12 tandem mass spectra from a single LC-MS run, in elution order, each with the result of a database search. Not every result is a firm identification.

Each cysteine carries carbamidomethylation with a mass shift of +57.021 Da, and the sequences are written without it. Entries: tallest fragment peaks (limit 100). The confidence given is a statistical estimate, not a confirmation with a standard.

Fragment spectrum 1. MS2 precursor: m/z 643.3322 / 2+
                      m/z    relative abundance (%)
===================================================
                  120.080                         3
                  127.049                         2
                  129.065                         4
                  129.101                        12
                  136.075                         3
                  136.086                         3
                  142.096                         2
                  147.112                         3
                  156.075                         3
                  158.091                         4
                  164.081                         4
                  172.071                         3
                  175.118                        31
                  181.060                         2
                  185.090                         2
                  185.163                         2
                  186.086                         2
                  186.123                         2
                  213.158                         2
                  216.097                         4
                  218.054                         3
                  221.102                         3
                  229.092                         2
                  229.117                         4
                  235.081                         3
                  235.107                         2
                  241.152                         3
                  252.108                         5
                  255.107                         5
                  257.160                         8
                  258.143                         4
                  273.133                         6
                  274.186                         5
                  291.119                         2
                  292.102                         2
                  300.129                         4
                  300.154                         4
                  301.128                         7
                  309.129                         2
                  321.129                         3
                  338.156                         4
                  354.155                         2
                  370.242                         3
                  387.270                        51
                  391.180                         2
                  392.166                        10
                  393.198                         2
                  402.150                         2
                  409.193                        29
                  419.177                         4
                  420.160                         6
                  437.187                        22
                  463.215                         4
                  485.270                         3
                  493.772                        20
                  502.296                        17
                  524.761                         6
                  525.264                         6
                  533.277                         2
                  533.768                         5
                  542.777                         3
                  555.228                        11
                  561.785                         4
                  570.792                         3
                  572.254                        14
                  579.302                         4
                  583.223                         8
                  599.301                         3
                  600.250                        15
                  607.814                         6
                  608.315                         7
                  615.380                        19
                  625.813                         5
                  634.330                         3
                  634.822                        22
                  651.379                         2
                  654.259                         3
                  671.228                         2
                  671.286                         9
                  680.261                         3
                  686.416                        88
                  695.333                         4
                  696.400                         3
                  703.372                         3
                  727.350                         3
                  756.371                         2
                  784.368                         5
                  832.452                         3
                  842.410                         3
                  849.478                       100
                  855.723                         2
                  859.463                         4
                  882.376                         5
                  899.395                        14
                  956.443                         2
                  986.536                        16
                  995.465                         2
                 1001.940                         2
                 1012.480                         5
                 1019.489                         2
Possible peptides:
1. AGGNHYAIDLVR - 0.99
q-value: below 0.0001
Source protein: Methylenetetrahydrofolate reductase (Fjoh_1511, A5FJS5)
Order taken from the database: none
Peak labels:
849.478 → y7
686.416 → y6
387.270 → y3
175.118 → y1
409.193 → a5
437.187 → b5
634.822 → precursor-NH3^2+
493.772 → y8^2+
615.380 → y5
502.296 → y4
986.536 → y8
600.250 → b6
899.395 → b9
572.254 → a6
671.286 → b7
257.160 → y2-NH3
583.223 → b6-NH3
608.315 → y11^2+ isotope
301.128 → internal HY
607.814 → y11^2+
420.160 → b5-NH3
273.133 → internal HY-CO
1012.480 → b10
784.368 → b8
274.186 → y2
882.376 → b9-NH3
252.108 → internal NH
129.065 → b2
463.215 → internal YAID
579.302 → y10^2+
300.129 → b4
158.091 → a3
300.154 → internal AID
419.177 → b5-H2O
229.117 → internal ID
654.259 → b7-NH3
136.075 → imm(Y)
570.792 → y10-NH3^2+
370.242 → y3-NH3
599.301 → y11-NH3^2+
634.330 → precursor-H2O^2+
172.071 → internal GN
485.270 → y4-NH3
832.452 → y7-NH3
186.086 → b3
229.092 → internal GGN
309.129 → internal GNH
185.163 → internal LV-CO
235.107 → internal YA
213.158 → internal LV
756.371 → a8

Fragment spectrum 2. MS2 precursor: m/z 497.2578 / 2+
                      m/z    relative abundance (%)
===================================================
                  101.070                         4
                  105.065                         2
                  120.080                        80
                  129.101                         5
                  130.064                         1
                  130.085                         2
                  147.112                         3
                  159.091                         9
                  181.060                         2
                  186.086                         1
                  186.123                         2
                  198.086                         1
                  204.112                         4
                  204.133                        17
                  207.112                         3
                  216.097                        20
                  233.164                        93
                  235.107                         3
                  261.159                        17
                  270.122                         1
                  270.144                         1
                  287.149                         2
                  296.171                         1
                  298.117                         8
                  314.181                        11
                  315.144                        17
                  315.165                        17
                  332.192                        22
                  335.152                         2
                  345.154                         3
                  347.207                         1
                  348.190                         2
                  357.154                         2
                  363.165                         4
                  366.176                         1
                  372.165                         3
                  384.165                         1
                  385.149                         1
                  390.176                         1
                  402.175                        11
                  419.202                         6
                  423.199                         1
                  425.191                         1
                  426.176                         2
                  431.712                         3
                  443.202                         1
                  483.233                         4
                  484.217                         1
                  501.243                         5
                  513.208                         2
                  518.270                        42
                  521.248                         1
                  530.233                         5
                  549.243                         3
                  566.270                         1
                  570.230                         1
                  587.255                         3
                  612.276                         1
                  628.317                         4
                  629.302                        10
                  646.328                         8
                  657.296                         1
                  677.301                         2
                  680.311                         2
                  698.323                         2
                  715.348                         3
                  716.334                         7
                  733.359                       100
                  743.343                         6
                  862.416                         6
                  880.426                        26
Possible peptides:
1. LFSQWQGK - 0.99
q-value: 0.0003
Source protein: Dehydrogenase, E1 component (Fjoh_2840, A5FG15)
Order taken from the database: none
Peak labels:
733.359 → y6
233.164 → a2
120.080 → imm(F)
518.270 → y4
880.426 → y7
332.192 → y3
216.097 → internal SQ
315.165 → y3-NH3
315.144 → internal QW
204.133 → y2
261.159 → b2
314.181 → y3-H2O
402.175 → internal SQW
629.302 → y5-NH3
159.091 → imm(W)
646.328 → y5
716.334 → y6-NH3
862.416 → y7-H2O
501.243 → y4-NH3
530.233 → internal SQWQ
129.101 → y1-H2O
101.070 → imm(Q)
363.165 → internal FSQ
715.348 → y6-H2O
235.107 → internal FS
345.154 → internal FSQ-H2O
147.112 → y1
431.712 → y7-H2O^2+
372.165 → internal WQG
549.243 → internal FSQW
207.112 → internal FS-CO
186.123 → y2-H2O
287.149 → internal QW-CO
348.190 → b3
130.085 → y1-NH3
384.165 → internal SQW-H2O
443.202 → internal QWQ
186.086 → internal QG
198.086 → internal SQ-H2O

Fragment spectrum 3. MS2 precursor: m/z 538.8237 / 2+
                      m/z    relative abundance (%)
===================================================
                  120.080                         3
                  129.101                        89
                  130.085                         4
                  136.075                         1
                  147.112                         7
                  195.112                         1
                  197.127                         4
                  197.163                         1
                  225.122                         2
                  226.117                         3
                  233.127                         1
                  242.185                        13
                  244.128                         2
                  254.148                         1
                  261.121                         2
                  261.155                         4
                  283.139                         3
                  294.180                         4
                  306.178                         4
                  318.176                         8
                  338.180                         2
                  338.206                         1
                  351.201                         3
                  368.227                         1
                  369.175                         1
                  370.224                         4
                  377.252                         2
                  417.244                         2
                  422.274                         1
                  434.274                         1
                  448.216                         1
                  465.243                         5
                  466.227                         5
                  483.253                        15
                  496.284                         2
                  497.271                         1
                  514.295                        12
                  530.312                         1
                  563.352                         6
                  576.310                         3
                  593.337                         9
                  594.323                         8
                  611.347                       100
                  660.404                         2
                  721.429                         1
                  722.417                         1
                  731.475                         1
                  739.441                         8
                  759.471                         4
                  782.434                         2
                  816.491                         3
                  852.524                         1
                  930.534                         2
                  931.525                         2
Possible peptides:
1. (-17.03)-QLLKPPVGNK - 0.99
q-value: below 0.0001
Source protein: 3-hydroxyanthranilate 3,4-dioxygenase (nbaC, A5FKM0)
Order taken from the database: Q1-L2
Peak labels:
611.347 → y6
129.101 → y1-H2O
242.185 → internal LK
514.295 → y5
739.441 → y7
594.323 → y6-NH3
318.176 → y3
147.112 → y1
563.352 → b5
465.243 → internal PPVGN
294.180 → internal PPV
197.127 → a2
130.085 → y1-NH3
759.471 → b7
370.224 → y7^2+
261.155 → y2
306.178 → y6^2+
351.201 → internal PPVG
816.491 → b8
930.534 → b9
417.244 → y4
244.128 → y2-NH3
660.404 → b6
225.122 → b2
195.112 → internal PP
530.312 → precursor-NH3^2+
731.475 → a7
722.417 → y7-NH3
497.271 → y5-NH3
254.148 → internal PVG
422.274 → internal KPPV
852.524 → y8
338.206 → b3

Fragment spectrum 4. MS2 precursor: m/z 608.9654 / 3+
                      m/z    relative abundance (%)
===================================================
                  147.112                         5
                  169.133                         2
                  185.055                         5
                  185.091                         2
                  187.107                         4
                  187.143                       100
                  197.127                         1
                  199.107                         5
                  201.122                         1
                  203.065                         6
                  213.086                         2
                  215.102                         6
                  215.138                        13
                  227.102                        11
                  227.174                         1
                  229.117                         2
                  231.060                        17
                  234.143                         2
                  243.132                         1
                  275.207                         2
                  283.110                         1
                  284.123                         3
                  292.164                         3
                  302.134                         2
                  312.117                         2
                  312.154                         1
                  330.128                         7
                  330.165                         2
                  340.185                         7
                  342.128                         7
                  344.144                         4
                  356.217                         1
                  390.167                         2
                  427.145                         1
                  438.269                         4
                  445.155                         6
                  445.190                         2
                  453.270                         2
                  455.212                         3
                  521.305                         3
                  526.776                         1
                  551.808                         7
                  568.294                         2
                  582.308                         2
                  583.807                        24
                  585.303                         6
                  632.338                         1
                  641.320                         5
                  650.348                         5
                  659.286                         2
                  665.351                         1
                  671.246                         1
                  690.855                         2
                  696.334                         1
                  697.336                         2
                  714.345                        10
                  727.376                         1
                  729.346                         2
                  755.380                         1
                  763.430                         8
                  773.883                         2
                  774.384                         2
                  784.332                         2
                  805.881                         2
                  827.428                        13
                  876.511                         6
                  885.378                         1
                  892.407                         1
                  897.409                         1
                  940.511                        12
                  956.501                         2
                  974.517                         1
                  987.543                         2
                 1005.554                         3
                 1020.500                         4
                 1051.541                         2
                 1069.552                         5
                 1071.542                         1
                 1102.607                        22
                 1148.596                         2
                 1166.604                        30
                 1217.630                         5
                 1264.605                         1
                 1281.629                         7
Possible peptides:
1. TLDDVDPELLEM(+15.99)YKK - 0.99
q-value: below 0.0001
Source protein: FeS assembly protein SufB (Fjoh_1184, A5FKQ8)
Order taken from the database: T1-L2
Peak labels:
187.143 → a2
1166.604 → y9
583.807 → y9^2+
1102.607 → y9-CH4SO
231.060 → internal DD
827.428 → y6
215.138 → b2
940.511 → y7
227.102 → internal PE
714.345 → y5
763.430 → y6-CH4SO
330.128 → internal DDV
340.185 → internal PEL
551.808 → y9-CH4SO^2+
1281.629 → y10
342.128 → internal DPE
876.511 → y7-CH4SO
445.155 → internal DDVD
203.065 → internal DD-CO
215.102 → internal DV
585.303 → y4
1217.630 → y10-CH4SO
641.320 → y10^2+
199.107 → internal PE-CO
650.348 → y5-CH4SO
147.112 → y1
1069.552 → y8
344.144 → internal LDD
187.107 → internal DV-CO
438.269 → y3
1005.554 → y8-CH4SO
521.305 → y4-CH4SO
292.164 → internal YK
455.212 → internal DPEL
659.286 → b6
275.207 → y2
805.881 → y13^2+
229.117 → internal LD
582.308 → internal PELLE
390.167 → internal LEM(+15.99)
690.855 → y11^2+
330.165 → b3
213.086 → internal DP
185.091 → internal DP-CO
453.270 → internal PELL
1148.596 → y9-H2O
1051.541 → y8-H2O
445.190 → b4
774.384 → y13-CH4SO^2+ isotope
773.883 → y13-CH4SO^2+
729.346 → internal PELLEM(+15.99)
356.217 → internal ELL
243.132 → internal EL
197.127 → b2-H2O
885.378 → b8
1264.605 → y10-NH3
696.334 → y5-H2O
227.174 → internal LL
312.154 → b3-H2O
201.122 → internal LD-CO

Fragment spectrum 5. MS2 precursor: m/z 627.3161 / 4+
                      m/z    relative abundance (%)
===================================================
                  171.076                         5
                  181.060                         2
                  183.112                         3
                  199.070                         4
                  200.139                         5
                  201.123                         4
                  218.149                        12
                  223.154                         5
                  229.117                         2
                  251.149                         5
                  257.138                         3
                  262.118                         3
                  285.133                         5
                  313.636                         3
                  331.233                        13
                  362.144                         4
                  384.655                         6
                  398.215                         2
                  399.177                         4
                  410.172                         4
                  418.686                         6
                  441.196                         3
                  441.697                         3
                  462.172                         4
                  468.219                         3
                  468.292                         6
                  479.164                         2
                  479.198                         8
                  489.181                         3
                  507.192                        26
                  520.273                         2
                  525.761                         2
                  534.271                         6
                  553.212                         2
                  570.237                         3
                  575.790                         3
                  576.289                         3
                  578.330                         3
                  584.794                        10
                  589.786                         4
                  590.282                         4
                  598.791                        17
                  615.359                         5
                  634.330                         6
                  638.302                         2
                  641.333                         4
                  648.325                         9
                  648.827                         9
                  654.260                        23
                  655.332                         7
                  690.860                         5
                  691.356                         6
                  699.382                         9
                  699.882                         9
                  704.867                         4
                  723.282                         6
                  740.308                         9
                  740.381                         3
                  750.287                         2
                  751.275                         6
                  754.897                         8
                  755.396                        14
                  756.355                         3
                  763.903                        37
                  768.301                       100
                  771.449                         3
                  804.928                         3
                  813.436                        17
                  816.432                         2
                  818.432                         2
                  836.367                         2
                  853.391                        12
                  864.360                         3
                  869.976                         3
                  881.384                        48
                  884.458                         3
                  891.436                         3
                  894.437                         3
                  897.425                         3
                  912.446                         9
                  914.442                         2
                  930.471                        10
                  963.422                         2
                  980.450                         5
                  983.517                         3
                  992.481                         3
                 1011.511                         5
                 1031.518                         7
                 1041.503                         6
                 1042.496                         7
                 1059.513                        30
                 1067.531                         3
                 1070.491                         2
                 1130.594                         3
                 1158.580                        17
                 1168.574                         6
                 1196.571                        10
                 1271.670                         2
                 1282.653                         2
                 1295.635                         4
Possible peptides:
1. (-17.03)-QSGNHFNIVENQLRDGVFHIAK - 0.99
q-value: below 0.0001
Source protein: Triosephosphate isomerase (tpiA, A5FE44)
Order taken from the database: Q1-S2, G3-H5, N11-Q12, L13-D15, G16-V17, A21-K22
Peak labels:
768.301 → b7
881.384 → b8
763.903 → y13^2+
507.192 → b5
654.260 → b6
813.436 → y14^2+
755.396 → y13-NH3^2+
331.233 → y3
853.391 → a8
218.149 → y2
699.882 → y12^2+ isotope
699.382 → y12^2+
740.308 → a7
754.897 → y13-H2O^2+
479.198 → a5
384.655 → b7^2+
468.292 → y4
751.275 → b7-NH3
615.359 → y5
200.139 → y2-H2O
285.133 → internal HF
980.450 → b9
171.076 → a2
223.154 → internal HI-CO
251.149 → internal HI
199.070 → b2
201.123 → y2-NH3
399.177 → internal NHF
257.138 → internal HF-CO
489.181 → b5-H2O
864.360 → b8-NH3
804.928 → y14-NH3^2+
578.330 → y10^2+
771.449 → y7
262.118 → internal FN
441.697 → b8^2+ isotope
441.196 → b8^2+
869.976 → y15^2+
750.287 → b7-H2O
181.060 → b2-H2O
963.422 → b9-NH3
229.117 → internal VE
398.215 → internal FHI

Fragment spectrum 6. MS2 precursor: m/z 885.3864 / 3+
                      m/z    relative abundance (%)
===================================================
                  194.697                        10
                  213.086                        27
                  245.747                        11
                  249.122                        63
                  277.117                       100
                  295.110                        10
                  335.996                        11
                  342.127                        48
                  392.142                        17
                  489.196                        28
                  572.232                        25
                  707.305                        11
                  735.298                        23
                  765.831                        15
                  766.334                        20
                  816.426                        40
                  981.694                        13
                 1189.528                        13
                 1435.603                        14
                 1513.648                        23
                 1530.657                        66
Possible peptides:
1. FEIPDEFM(+15.99)VPEDEEDGGVRGENK - 0.60
Peak labels:
277.117 → b2
1530.657 → y14
249.122 → a2
342.127 → internal PDE
816.426 → y8
489.196 → internal PDEF
213.086 → internal PD
735.298 → internal PDEFM(+15.99)V
766.334 → y14^2+ isotope
392.142 → internal DEF
765.831 → y14^2+
1189.528 → y11
295.110 → internal FM(+15.99)

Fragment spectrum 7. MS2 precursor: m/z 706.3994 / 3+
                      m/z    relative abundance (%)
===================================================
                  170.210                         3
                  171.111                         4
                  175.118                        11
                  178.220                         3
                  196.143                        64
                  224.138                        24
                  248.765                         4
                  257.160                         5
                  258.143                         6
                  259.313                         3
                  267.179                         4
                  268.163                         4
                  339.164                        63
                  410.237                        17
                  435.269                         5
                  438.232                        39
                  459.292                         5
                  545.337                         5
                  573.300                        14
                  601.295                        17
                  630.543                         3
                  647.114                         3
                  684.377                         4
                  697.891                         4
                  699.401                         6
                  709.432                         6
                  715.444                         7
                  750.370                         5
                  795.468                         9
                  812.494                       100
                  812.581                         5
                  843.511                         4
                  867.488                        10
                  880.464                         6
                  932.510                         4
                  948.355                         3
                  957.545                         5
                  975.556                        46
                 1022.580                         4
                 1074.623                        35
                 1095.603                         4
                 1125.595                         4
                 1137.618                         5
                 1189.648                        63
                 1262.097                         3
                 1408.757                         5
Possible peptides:
1. KLGLADTPALDEAIHLALQK - 0.90
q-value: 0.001
Source protein: DUF2853 family protein (Fjoh_2782, A5FG68)
Order taken from the database: K1-T7, P8-A9, E12-I14, H15-L16, A17-K20
Peak labels:
867.488 → b9
709.432 → y6
258.143 → y2-NH3
699.401 → b7
257.160 → y2-H2O
459.292 → y4
1408.757 → b14
1137.618 → y10
1095.603 → b11
1022.580 → y9

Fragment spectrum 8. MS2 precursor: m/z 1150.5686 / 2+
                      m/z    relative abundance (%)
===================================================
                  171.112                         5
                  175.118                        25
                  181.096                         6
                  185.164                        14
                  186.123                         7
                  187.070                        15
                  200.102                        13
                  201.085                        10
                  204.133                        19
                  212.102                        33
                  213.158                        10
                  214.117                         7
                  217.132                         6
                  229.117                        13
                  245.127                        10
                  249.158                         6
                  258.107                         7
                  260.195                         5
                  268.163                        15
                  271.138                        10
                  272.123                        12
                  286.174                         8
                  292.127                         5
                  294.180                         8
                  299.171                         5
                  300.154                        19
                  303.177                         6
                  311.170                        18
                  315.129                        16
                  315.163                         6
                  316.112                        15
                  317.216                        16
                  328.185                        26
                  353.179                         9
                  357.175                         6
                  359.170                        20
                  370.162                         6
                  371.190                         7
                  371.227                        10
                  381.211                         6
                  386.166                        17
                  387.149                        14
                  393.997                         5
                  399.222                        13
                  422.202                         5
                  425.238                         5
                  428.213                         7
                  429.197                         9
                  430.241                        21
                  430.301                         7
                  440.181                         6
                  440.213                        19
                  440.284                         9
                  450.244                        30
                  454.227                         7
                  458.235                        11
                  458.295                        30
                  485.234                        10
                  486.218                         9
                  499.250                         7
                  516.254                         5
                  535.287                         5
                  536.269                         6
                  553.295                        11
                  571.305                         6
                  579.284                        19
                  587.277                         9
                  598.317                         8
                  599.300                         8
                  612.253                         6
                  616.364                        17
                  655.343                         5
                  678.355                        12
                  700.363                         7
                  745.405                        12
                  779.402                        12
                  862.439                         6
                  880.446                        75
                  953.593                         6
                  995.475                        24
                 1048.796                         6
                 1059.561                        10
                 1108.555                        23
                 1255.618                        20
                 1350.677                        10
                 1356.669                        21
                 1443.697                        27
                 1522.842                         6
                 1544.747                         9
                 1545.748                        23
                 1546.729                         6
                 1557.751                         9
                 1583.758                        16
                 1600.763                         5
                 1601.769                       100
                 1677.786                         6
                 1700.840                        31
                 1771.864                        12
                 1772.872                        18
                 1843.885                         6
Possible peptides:
1. FPNVELSYYQSNIEGELIGK - 0.90
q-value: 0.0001
Source protein: 3-dehydroquinate dehydratase (aroQ, A5FNP5)
Order taken from the database: F1-P2, S7-Y8, Y9-Q10, S11-I13, G15-E16, G19-K20
Peak labels:
430.241 → a4
359.170 → b3
204.133 → y2
616.364 → y6
317.216 → y3
1583.758 → y14-NH3
745.405 → y7
458.235 → b4
1059.561 → y10
1350.677 → y12
245.127 → b2
587.277 → b5
700.363 → b6
430.301 → y4
186.123 → y2-H2O
217.132 → a2
1600.763 → y14
Likely interfering peptide: VLDAQAVGTSTFLDTTVEFQR, 2+, precursor 1149.57. Ions: y1 175.118, b2 213.158, y2 303.177, b3 328.185, b4 399.222, y3 450.244, y4 579.284, b6 598.317, y5 678.355, y6 779.402, y7 880.446, y8 995.475, y9 1108.555, y10 1255.618, y11 1356.669, y12 1443.697, y13 1544.747, y14 1601.769, y15 1700.840, y16 1771.864

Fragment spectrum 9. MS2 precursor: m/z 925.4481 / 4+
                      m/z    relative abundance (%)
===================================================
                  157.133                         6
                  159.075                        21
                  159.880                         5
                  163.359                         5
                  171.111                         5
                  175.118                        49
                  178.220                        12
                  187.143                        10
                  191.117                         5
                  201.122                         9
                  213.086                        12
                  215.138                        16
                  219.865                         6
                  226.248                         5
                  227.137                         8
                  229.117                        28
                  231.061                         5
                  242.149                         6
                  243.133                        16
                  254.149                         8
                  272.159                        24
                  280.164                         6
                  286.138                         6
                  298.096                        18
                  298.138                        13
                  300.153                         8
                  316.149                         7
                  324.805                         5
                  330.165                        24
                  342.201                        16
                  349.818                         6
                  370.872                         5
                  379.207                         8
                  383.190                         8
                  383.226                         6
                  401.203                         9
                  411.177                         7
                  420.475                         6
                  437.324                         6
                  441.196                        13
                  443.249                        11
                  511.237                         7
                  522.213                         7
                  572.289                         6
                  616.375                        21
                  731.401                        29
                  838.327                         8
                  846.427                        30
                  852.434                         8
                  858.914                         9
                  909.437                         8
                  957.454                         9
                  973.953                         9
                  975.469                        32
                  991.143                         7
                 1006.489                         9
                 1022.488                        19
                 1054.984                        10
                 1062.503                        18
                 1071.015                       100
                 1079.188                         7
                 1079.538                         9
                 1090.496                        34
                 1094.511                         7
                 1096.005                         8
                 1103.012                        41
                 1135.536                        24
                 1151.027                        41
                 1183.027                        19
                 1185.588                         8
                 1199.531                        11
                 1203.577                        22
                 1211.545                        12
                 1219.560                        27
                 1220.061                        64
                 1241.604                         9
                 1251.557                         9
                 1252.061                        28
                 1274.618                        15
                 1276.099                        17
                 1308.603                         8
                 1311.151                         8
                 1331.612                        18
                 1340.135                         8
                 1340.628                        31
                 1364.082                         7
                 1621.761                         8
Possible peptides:
1. TGLETLDLIQLHCPPTEVYYRPEIFEM(+15.99)FDR - 0.90
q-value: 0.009
Source protein: Aldo/keto reductase (Fjoh_2503, A5FGY2)
Order taken from the database: T1-G2, T5-L11, P14-R21, P22-D29
Peak labels:
1071.015 → y17-CH4SO^2+
1220.061 → y19-CH4SO^2+ isotope
175.118 → y1
1103.012 → y17^2+
1151.027 → y18-CH4SO^2+
1219.560 → y19-CH4SO^2+
272.159 → b3
1135.536 → y9-CH4SO
159.075 → b2
1183.027 → y18^2+
1199.531 → y9
1251.557 → y19^2+
401.203 → b4
254.149 → b3-H2O
909.437 → y7-CH4SO
383.190 → b4-H2O

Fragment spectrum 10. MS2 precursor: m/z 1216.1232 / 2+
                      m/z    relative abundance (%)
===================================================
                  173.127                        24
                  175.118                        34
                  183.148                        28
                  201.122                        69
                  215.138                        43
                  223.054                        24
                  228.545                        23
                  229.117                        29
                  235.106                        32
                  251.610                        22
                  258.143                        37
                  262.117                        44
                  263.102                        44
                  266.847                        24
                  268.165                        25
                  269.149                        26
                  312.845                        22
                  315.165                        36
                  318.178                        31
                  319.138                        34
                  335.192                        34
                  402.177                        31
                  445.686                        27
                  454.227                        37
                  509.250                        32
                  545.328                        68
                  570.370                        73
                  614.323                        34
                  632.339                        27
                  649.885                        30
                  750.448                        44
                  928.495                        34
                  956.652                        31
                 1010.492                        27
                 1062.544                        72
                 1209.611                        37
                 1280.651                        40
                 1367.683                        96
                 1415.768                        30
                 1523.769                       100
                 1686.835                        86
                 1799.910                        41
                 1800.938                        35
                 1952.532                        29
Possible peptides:
1. TVNFGIIYGVSAFGLSNQTSLSR - 0.90
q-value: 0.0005
Source protein: DNA polymerase I (polA, A5FJH6)
Order taken from the database: T1-V2, F4-I6, G9-V10, G14-S22
Peak labels:
1523.769 → y15
1367.683 → y13
1686.835 → y16
1062.544 → y10
201.122 → b2
1799.910 → y17
1280.651 → y12
1209.611 → y11
258.143 → internal VSA
315.165 → b3
175.118 → y1
319.138 → internal NFG
614.323 → b6-H2O
318.178 → internal FGI
632.339 → b6
173.127 → a2

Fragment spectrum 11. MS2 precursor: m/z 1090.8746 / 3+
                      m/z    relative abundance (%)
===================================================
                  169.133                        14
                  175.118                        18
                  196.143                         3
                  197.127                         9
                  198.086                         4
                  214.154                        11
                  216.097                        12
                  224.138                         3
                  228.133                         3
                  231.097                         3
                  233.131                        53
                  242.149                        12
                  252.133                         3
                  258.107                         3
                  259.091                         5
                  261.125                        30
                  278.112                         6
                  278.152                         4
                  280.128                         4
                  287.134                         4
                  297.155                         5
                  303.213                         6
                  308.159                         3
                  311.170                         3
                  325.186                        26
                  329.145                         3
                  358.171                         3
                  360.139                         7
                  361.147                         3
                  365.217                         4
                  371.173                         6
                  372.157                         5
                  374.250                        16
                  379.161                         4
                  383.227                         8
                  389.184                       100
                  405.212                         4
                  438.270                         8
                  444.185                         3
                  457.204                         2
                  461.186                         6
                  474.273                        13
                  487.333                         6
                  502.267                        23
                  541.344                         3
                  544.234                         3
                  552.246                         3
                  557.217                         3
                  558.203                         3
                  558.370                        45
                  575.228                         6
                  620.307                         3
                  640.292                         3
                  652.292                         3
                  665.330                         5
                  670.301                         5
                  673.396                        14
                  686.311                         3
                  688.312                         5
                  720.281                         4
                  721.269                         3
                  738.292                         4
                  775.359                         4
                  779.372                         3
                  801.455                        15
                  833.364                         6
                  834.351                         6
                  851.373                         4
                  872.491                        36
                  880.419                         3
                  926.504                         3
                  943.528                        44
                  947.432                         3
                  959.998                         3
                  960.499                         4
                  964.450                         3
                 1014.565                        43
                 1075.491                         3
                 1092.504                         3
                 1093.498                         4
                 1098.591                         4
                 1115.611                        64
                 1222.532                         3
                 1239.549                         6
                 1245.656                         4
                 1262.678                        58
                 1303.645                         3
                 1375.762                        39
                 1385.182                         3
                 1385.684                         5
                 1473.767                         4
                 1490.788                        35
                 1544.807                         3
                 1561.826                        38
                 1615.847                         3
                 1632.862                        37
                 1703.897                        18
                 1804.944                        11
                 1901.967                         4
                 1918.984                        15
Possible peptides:
1. M(+15.99)IQIYNTTEEINTAAADLFTAAAQDAIAKR - 0.99
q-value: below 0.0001
Source protein: 6-phosphogluconolactonase (pgl, A5FAH5)
Order taken from the database: M1-I2, T8-E10
Peak labels:
389.184 → b3
1115.611 → y11
1262.678 → y12
233.131 → a2
558.370 → y5
943.528 → y9
1014.565 → y10
1375.762 → y13
1561.826 → y15
1632.862 → y16
872.491 → y8
1490.788 → y14
261.125 → b2
325.186 → b3-CH4SO
502.267 → b4
1703.897 → y17
175.118 → y1
374.250 → y3
801.455 → y7
1918.984 → y19
673.396 → y6
474.273 → a4
216.097 → internal NT
242.149 → internal IQ
214.154 → internal IQ-CO
1804.944 → y18
197.127 → b2-CH4SO
438.270 → b4-CH4SO
360.139 → internal TEE
278.112 → internal YN
487.333 → y4
371.173 → b3-H2O
303.213 → y2
1239.549 → b10
461.186 → internal TTEE
1385.684 → y26^2+ isotope
665.330 → b5
259.091 → internal EE
372.157 → b3-NH3
198.086 → internal NT-H2O
1098.591 → y11-NH3
379.161 → internal YNT
1245.656 → y12-NH3
1473.767 → y14-NH3
1093.498 → b9-H2O isotope
1901.967 → y19-NH3
287.134 → internal NTA
960.499 → y19^2+ isotope
405.212 → internal QIY
258.107 → internal AAD
231.097 → internal TE
1222.532 → b10-NH3
1544.807 → y15-NH3
1092.504 → b9-H2O
880.419 → b7
541.344 → y5-NH3
1615.847 → y16-NH3
228.133 → internal IN
926.504 → y9-NH3
358.171 → internal NTAA
959.998 → y19^2+
779.372 → b6
361.147 → internal YNT-H2O
1385.182 → y26^2+
1303.645 → y25^2+
329.145 → internal AAAD

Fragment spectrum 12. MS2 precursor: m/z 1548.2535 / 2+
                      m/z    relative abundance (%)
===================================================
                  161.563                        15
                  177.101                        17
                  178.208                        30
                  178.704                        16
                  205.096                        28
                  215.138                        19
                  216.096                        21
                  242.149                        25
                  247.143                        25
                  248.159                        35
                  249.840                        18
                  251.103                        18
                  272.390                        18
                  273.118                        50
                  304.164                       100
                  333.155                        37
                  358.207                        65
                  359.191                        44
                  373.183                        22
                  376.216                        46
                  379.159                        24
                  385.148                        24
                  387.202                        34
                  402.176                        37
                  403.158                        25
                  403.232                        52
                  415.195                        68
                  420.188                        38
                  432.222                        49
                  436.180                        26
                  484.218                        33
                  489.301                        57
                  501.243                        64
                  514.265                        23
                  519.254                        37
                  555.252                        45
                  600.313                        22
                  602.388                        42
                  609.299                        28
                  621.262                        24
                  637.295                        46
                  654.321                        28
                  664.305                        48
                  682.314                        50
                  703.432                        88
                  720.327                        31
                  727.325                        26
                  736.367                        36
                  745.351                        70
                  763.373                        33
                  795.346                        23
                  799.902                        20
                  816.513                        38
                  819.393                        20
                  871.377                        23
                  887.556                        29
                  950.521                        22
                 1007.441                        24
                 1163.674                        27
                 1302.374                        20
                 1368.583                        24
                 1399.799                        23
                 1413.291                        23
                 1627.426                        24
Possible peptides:
1. YSQGFVVM(+15.99)PGGFGTLDEMFEAITLIQTK - 0.70
2. YSQGFVVMPGGFGTLDEM(+15.99)FEAITLIQTK - 0.15
The doubt is over which residue is modified.
Source protein: Cytokinin riboside 5'-monophosphate phosphoribohydrolase (Fjoh_4510, A5FBB5)
Peak labels (first sequence):
304.164 → internal GFV
703.432 → y6
358.207 → y3-H2O
489.301 → y4
403.232 → internal GFVV
273.118 → internal SQG
682.314 → b6
432.222 → internal QGFV
664.305 → b6-H2O
376.216 → y3
359.191 → y3-NH3
602.388 → y5
816.513 → y7
420.188 → internal SQGF
333.155 → internal QGF
248.159 → y2
763.373 → b7-H2O
887.556 → y8
654.321 → a6
1163.674 → y10
436.180 → b4
379.159 → b3
251.103 → b2

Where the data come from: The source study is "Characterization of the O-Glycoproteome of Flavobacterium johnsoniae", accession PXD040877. The sample was sourced from Flavobacterium johnsoniae UW101. Experimental condition: strain: UW101; material: soluble fraction; extract: SDS-PAGE gel bands, trypsin digest. Proteolysis was carried out with trypsin. Instrument: Orbitrap Fusion Lumos.